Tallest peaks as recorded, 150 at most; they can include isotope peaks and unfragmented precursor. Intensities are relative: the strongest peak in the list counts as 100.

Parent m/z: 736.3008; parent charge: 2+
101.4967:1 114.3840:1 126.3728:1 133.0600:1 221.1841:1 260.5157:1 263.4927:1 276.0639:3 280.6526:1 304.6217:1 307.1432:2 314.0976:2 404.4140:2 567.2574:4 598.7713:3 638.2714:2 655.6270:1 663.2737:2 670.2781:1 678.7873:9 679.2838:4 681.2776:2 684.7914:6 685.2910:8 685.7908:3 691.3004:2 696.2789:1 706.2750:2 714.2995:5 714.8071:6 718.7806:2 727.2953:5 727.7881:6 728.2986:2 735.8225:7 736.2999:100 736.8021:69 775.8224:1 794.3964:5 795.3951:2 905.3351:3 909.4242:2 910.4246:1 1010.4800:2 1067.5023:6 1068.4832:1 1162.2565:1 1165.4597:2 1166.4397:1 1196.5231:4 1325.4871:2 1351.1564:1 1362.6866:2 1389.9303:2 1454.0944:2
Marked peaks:
mz,ion
276.0639,b2
307.1432,y2
567.2574,y4
598.7713,y10^2+
670.2781,y11-17^2+
678.7873,y11^2+
679.2838,y11^2+ isotope
727.2953,precursor-18^2+
727.7881,precursor-17^2+
736.2999,precursor^2+
736.8021,precursor^2+ isotope
794.3964,y6
795.3951,y6 isotope
905.3351,b8
909.4242,y7
910.4246,y7 isotope
1010.4800,y8
1067.5023,y9
1165.4597,b10
1196.5231,y10
1325.4871,b11
Best match: DC(cam)EGTDARPYC(cam)K
Confidence in the match: 99%
PTMs: carbamidomethylation on C2 and carbamidomethylation on C11
Theoretical neutral mass: 1470.5868 Da
Precursor mass error: +0.2 ppm
Backbone bonds with an ion: 9 of 11
Precursor neutral mass: 1470.587 Da
Residues the ladder does not order: A7-R8, P9-Y10

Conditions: Sample conditions: run type: standard. The spectra were recorded with HCD fragmentation. The sample consists of synthetic peptides.